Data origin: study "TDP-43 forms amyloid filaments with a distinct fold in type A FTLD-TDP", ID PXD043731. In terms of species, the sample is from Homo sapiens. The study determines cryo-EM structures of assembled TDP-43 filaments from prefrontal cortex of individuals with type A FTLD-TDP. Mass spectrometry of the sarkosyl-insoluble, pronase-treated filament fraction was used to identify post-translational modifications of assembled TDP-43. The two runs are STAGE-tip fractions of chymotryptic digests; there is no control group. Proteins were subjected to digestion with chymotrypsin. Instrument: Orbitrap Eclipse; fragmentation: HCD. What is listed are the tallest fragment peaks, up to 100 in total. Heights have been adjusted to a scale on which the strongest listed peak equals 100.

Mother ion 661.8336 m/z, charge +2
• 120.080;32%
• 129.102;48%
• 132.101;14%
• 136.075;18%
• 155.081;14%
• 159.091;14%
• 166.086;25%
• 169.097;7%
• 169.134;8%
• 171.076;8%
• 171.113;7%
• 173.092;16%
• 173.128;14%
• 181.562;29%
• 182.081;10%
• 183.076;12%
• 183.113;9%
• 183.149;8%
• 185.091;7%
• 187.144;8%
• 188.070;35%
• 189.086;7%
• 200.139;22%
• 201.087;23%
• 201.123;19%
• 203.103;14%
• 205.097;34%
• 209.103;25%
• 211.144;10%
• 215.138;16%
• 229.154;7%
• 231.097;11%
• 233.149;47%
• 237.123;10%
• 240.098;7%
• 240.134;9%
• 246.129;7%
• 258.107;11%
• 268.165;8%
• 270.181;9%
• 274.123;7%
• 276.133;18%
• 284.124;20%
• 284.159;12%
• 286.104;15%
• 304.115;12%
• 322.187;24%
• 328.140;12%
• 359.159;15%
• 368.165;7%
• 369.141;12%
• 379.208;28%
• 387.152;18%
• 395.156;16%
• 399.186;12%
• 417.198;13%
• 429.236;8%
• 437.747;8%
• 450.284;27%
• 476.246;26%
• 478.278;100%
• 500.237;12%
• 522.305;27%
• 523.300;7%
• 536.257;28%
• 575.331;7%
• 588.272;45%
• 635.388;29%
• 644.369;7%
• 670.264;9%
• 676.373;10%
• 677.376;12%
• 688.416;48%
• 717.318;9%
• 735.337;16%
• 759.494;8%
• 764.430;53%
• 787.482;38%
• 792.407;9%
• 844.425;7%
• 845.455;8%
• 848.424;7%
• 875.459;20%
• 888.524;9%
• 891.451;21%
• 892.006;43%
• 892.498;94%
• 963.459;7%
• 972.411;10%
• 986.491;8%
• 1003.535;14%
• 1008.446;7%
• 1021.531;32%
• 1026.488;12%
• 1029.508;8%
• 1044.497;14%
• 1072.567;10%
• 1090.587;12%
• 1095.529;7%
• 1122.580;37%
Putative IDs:
* EATEQEIRSLF [0.99]
Modifications: none
Precursor mass error: +0.9 ppm
Backbone bonds with an ion: 7 of 10
Termini: one end was not made by the enzyme
Order taken from the database: E1-A2, E4-Q5, R8-S9
What each peak is:
ion	m/z
imm F	120.080
y1	166.086
a2	173.092
b2-H2O	183.076
b2	201.087
b3-H2O	284.124
int TEQ	359.159
int EQE-H2O	369.141
int EQE	387.152
y7-H2O++	437.747
int EQEI	500.237
y4	522.305
y5	635.388
b6-H2O	670.264
y6	764.430
y7-NH3	875.459
y8	1021.531
b9-H2O	1026.488
b9	1044.497
y9	1122.580